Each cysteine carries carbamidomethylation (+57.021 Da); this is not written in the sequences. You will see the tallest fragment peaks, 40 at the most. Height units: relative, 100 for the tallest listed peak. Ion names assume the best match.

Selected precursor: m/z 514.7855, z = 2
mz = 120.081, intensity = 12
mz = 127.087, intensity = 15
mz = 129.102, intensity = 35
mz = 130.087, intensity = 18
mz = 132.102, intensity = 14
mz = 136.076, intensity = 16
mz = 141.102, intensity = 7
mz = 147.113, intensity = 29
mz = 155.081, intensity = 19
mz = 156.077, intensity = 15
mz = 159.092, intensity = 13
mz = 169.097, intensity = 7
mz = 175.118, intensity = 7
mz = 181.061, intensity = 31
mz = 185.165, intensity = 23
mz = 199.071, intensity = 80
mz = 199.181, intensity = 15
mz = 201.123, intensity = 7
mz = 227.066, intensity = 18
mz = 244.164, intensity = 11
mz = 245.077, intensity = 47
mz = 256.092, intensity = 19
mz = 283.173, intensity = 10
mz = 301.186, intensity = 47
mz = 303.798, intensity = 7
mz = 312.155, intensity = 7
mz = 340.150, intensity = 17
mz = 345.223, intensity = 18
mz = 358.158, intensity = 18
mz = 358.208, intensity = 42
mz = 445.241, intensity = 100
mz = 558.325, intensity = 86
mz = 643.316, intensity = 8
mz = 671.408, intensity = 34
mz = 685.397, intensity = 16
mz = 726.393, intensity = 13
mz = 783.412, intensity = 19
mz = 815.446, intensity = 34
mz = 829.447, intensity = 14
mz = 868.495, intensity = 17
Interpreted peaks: 445.241 y5, 558.325 y6, 245.077 b2, 301.186 y3, 358.208 y4, 129.102 y1-H2O, 671.408 y7, 147.113 y1, 155.081 int. GP, 358.158 b3, 130.087 y1-NH3, 227.066 b2-H2O, 340.150 b3-H2O, 127.087 int. GP-CO, 201.123 int. IS
Best candidate: EDLLISGPGK
Probability correct: 0.99
Other possibilities: -
Chemical formula: C45H77N11O16
Monoisotopic mass: 1027.5550 Da
Mass error: +1.4 ppm
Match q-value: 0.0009
Protein: NADH-quinone oxidoreductase subunit I (nuoI, P0AFD8)
Location: 135-144
Organism: Escherichia coli
Observed mass: 1027.556 Da
Residues the ladder does not order: E1-D2, P8-G9

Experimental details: Organism of origin: Escherichia coli. Sample details: strain: JW0336 (Keio collection, lacI deletion); material: affinity-purified Pdu microcompartments; treatment: L-arabinose induction; dose: 0.4% L-arabinose; time: 1 h induction; medium: M9 minimal medium with 0.2% glucose; extract: SDS-PAGE gel band tryptic digest; method: nanoLC C18, solariX XR FT-ICR, HCD MS/MS. Protease: trypsin. Which fragmentation method? HCD.